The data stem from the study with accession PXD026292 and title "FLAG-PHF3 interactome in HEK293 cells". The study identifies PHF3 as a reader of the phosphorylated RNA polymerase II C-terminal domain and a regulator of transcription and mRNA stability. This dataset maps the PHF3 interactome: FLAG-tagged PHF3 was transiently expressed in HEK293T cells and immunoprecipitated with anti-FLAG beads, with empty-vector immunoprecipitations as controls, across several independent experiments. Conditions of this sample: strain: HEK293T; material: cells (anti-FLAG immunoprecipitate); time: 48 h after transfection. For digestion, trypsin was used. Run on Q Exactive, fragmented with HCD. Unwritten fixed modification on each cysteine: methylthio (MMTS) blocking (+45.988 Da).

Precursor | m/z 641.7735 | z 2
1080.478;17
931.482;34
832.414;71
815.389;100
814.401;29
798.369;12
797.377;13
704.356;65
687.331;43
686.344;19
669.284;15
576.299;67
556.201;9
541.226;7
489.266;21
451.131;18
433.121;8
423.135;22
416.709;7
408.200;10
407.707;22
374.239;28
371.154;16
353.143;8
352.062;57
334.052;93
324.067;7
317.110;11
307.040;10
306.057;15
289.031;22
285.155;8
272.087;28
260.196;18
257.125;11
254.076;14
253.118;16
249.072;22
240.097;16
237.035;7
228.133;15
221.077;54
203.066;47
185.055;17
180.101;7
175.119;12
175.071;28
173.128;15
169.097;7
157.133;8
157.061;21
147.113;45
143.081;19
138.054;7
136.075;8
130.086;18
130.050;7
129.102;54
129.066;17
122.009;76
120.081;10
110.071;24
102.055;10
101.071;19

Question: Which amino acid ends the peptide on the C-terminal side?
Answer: K, that is, lysine.

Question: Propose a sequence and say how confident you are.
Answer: N(+0.98)SCVQQSDNLK (almost certain, 99%)

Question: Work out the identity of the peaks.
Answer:
m/z 101.071: Imm-Q
m/z 129.102: y1-H2O+
m/z 130.086: y1-NH3+
m/z 147.113: y1+
m/z 175.071: a2+
m/z 185.055: b2-H2O+
m/z 203.066: b2+
m/z 221.077: int(CV-CO)
m/z 228.133: int(VQ)
m/z 237.035: int(SC)
m/z 249.072: int(CV)
m/z 257.125: int(QQ)
m/z 260.196: y2+
m/z 317.110: int(SDN)
m/z 324.067: a3+
m/z 334.052: b3-H2O+
m/z 352.062: b3+
m/z 374.239: y3+
m/z 407.707: y7-H2O++
m/z 408.200: y7-NH3++
m/z 416.709: y7++
m/z 423.135: a4+
m/z 433.121: b4-H2O+
m/z 451.131: b4+
m/z 489.266: y4+
m/z 576.299: y5+
m/z 686.344: y6-H2O+
m/z 687.331: y6-NH3+
m/z 704.356: y6+
m/z 814.401: y7-H2O+
m/z 815.389: y7-NH3+
m/z 832.414: y7+
m/z 931.482: y8+
m/z 1080.478: y9+